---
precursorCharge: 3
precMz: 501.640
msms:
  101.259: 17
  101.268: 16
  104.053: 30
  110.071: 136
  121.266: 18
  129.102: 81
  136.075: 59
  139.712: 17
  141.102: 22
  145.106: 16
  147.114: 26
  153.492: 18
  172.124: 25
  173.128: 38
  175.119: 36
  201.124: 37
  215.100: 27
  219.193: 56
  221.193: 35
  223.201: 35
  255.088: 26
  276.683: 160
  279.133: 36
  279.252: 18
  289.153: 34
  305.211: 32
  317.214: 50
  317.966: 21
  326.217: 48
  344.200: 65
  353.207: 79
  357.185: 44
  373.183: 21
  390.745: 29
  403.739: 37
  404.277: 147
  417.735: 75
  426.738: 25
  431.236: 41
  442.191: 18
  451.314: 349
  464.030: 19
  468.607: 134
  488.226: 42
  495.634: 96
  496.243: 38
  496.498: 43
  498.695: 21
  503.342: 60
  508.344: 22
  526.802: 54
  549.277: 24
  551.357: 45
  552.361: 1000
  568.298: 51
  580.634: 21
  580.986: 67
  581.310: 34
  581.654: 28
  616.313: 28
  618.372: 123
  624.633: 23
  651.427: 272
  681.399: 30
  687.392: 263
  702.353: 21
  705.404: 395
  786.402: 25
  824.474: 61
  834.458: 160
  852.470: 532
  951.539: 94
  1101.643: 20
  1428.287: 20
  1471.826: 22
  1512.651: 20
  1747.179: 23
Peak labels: 451.314 y1 +K(itraq8), 552.361 y2 +T, 276.683 y2^2, 651.427 y3 +V, 326.217 y3^2, 404.277 b1 +(itraq8)-V, 503.342 b2 +V, 618.372 b3 +D, 705.404 b4 +S, 852.470 b5 +F, 951.539 b6 +V, 317.214 y3-H2O^2, 390.745 y4-H2O^2, 687.392 b4-H2O, 834.458 b5-H2O, 824.474 a5, 495.634 precursor-H2O^3, 215.100 internal VD, 305.211 tag ion
First choice: (itraq8)-VVDSFVTK(itraq8) (99%)
Modified residues: an iTRAQ 8-plex tag on the N-terminus and an iTRAQ 8-plex tag on K8; Molecular formula: C55[13C]14H115N15[15N]2O19; Calculated monoisotopic mass: 1501.8966 Da; Intensity explained: 65%; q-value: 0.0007; Order taken from the database: none

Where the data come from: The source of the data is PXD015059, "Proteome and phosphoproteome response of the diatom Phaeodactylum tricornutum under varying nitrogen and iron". The sample is from Phaeodactylum tricornutum. The sample: material: cells. Protease used: trypsin. Acquisition instrument: LTQ Orbitrap Velos.